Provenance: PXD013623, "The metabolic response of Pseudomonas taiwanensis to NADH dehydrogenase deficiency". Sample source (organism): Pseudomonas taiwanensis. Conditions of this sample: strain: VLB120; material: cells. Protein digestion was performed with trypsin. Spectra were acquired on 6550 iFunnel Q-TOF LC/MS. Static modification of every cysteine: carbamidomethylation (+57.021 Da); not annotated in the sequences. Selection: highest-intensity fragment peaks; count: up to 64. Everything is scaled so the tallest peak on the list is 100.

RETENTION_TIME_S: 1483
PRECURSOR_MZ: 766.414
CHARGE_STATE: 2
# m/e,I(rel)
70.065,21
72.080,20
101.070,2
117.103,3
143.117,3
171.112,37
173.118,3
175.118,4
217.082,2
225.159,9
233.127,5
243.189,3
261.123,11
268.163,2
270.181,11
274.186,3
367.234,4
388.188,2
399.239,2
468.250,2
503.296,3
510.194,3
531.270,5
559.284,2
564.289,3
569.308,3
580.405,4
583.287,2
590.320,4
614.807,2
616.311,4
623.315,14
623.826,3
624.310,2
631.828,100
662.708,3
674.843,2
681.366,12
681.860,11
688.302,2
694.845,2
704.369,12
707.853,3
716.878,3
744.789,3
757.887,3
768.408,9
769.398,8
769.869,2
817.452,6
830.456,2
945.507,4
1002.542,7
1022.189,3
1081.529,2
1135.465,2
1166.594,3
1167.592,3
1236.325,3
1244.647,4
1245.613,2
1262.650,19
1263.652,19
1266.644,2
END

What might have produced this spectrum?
{"VAVPYGQLNSTQVR": 0.99}

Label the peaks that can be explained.
Imm-P (70.065) | Imm-V (72.080) | Imm-Q (101.070) | a2 (143.117) | b2 (171.112) | y1 (175.118) | int. PY-CO (233.127) | int. PY (261.123) | int. AVP (268.163) | b3 (270.181) | y2 (274.186) | b4 (367.234) | y4 (503.296) | int. PYGQL (559.284) | b6-H2O (569.308) | y5 (590.320) | y11-NH3(2+) (623.315) | y11(2+) (631.828) | y12(2+) (681.366) | y6 (704.369) | y13(2+) (716.878) | parent-NH3(2+) (757.887) | y7 (817.452) | y8 (945.507) | y9 (1002.542) | y11-H2O (1244.647) | y11-NH3 (1245.613) | y11 (1262.650) | y11 isotope (1263.652)

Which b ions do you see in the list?
b2, b3 and b4.